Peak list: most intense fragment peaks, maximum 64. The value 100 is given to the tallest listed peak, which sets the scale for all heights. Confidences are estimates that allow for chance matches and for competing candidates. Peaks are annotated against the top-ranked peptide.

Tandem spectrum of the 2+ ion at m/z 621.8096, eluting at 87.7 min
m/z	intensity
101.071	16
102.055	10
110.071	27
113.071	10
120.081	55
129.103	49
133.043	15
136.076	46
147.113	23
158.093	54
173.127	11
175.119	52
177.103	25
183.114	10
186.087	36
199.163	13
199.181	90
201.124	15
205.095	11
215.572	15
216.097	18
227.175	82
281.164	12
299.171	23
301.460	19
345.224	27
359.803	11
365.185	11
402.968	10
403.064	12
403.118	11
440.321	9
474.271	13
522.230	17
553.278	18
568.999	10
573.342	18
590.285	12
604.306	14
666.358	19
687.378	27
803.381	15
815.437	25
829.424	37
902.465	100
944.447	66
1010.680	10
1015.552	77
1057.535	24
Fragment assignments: y1 (175.12), y4 (553.28), y5 (666.36), y6 (829.42), y7 (944.45), y8 (1057.54), b2 (186.09), b3 (299.17), b3-H2O (281.16), a2 (158.09), imm Y (136.08)
Candidate sequences: {"NAIDYIYNTR": 0.99}
Molecular formula: C55H83N15O18; Calculated monoisotopic mass: 1241.6041 Da; Error: +0.5 ppm; Cleavages seen: 6 of 9; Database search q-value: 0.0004; Measured neutral mass: 1241.605 Da; Stretches of unproven order: N1-A2, Y7-T9

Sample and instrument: Sample organism: Sus scrofa domesticus. Protein digestion was performed with trypsin. Mass spectrometer Q Exactive HF, fragmentation HCD.